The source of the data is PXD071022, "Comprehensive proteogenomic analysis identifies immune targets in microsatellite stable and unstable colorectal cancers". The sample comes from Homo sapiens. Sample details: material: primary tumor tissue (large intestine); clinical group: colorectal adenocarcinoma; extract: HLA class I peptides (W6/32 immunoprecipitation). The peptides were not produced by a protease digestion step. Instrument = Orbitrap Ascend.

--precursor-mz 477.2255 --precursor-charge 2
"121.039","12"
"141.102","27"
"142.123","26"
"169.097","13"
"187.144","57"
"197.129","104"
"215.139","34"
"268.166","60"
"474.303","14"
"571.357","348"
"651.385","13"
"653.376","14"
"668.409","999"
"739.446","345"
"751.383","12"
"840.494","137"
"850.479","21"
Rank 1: SDMKMTQL [0.60]; something else [0.40]
Ion assignments: y6 (751.383)
Probably co-isolated: ITAPPSRVL (2+, m/z 477.29): b2 (215.139); y4 (474.303); y5 (571.357); y6 (668.409); y7 (739.446); y8 (840.494)